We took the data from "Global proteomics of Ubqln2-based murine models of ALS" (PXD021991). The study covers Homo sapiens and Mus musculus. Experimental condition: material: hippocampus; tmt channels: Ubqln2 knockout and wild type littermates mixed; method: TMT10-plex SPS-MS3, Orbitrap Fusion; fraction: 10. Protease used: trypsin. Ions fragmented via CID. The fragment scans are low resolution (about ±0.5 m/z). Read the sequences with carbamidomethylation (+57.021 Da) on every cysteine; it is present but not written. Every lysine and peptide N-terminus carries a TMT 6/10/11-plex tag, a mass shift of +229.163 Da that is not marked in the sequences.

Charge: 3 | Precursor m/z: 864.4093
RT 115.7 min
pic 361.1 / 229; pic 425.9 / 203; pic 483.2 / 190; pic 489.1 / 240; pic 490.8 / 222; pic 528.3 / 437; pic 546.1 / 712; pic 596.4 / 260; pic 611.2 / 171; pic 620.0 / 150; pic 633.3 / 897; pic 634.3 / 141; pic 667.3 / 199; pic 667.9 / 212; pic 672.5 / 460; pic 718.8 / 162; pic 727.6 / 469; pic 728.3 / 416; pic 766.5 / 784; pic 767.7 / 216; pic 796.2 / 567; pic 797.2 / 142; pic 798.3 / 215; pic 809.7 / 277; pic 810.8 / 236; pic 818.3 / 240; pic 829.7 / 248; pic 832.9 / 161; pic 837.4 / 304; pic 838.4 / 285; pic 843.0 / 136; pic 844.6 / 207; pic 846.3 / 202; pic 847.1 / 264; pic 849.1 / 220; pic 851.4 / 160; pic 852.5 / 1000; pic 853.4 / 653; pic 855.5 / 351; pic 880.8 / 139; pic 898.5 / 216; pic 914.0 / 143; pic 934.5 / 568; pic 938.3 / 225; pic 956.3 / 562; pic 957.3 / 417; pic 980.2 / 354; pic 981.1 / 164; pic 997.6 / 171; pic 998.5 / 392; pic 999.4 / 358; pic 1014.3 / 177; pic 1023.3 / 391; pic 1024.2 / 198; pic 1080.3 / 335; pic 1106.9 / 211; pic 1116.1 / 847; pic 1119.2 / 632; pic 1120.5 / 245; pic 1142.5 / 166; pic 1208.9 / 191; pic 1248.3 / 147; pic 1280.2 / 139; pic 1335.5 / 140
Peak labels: 361.1 y3 +DAR | 489.1 y5 +GA | 546.1 y6 +G | 633.3 y7 +S | 796.2 y8 +Y | 956.3 y9 +C | 1119.2 y10 +Y | 1248.3 y11 +E | 1335.5 y12 +S | 483.2 b3 +GPV | 596.4 b4 +L | 667.3 b5 +A | 766.5 b6 +V | 1142.5 b10 | 672.5 b12++ +NS | 818.3 b14++ +EY | 898.5 b15++ +C | 980.2 b16++ +Y | 1023.3 b17++ +S | 1080.3 b19++ +GG | 1116.1 b20++ +A | 1208.9 b22++ +DA | 938.3 y9-H2O | 620.0 b11-H2O++ | 1106.9 b20-H2O++ | 998.5 b8 or y19++ | 634.3 y7 isotope | 767.7 b6 isotope | 957.3 y9 isotope
Assignment: GPVLAVTMGSNSEYCYSGGADAR [very high, 99%]
Modified residues: only the fixed ones
Theoretical neutral mass: 2590.1995 Da
Mass error: +2.5 ppm
Cleavages seen: 16 of 22
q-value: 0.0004